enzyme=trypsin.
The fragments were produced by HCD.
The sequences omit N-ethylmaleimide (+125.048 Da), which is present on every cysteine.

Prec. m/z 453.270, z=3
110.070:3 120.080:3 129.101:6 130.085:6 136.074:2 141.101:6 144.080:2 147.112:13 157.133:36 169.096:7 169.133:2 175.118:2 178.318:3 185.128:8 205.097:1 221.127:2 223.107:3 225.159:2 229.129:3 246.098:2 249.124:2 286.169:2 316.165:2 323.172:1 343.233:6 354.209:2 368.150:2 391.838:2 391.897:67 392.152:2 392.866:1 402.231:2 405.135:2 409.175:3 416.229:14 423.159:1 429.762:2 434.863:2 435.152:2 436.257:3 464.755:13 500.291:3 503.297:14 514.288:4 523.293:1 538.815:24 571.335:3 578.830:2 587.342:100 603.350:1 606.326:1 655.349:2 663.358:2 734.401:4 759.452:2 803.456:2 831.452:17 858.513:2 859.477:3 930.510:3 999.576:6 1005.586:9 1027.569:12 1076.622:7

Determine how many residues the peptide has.
Length: 12 residues.

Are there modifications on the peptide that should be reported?
No, none.

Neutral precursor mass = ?
1356.788 Da, obtained as 3 × (m/z − 1.00728).

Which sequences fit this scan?
ALPAFVRPYPVK, 99%

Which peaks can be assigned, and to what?
587.342: y10^2, 391.897: y10^3, 157.133: a2, 538.815: y9^2, 503.297: y8^2, 147.112: y1, 1005.586: y8, 185.128: b2, 169.096: internal PA, 1076.622: y9, 141.101: internal PA-CO, 130.085: y1-NH3, 129.101: y1-H2O, 343.233: y3, 120.080: immonium F, 571.335: internal PAFVR, 858.513: y7, 136.074: immonium Y, 316.165: internal PAF, 759.452: y6, 429.762: y7^2, 578.830: y10-NH3^2, 603.350: y5